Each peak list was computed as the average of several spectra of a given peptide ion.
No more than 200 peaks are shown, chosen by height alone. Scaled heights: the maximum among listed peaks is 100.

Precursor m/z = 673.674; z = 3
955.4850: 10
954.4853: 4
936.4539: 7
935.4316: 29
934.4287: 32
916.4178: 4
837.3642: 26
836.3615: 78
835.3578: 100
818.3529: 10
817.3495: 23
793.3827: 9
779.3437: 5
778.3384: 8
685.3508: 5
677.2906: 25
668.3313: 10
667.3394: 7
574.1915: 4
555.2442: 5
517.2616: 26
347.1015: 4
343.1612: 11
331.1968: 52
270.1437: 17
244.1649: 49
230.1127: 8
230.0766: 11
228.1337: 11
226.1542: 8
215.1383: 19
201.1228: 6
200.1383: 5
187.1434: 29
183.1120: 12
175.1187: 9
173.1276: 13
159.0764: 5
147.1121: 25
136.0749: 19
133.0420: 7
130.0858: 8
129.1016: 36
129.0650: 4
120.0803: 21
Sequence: AGTLDNISVTLVGTC[+57.0215]GESPK 99%
Modifications: carbamidomethylation on C15; Elemental formula: C84H143N23O32S; Cleavages seen: 11 of 19; Protein's organism: Homo sapiens; Order not shown by the fragments: A1-G2, L4-I7, S8-L11, G16-E17
Marked peaks: 129.0650 [b2]; 129.1016 [y1-18]; 130.0858 [y1-17]; 133.0420 [imm. C(cam)]; 147.1121 [y1]; 159.0764 [int GT]; 173.1276 [int IS-28]; 183.1120 [int IS-18]; 187.1434 [int TL-28]; 200.1383 [int NI-28]; 201.1228 [int IS]; 215.1383 [int TL]; 226.1542 [y2-18]; 228.1337 [int NI]; 230.0766 [int DN]; 230.1127 [b3]; 244.1649 [y2]; 331.1968 [y3]; 343.1612 [int LDN]; 347.1015 [int C[+57.0215]GE]; 517.2616 [y5]; 555.2442 [b6-17]; 667.3394 [b7-18]; 677.2906 [y6]; 685.3508 [b7]; 778.3384 [y7]; 779.3437 [y7 isotope]; 817.3495 [y8-18]; 818.3529 [y8-18 isotope]; 835.3578 [y8]; 836.3615 [y8 isotope]; 837.3642 [y8 2nd isotope]; 916.4178 [y9-18]; 934.4287 [y9]; 935.4316 [y9 isotope]; 954.4853 [b10-18]

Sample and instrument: Organism: Homo sapiens. Fragmentation was done with HCD.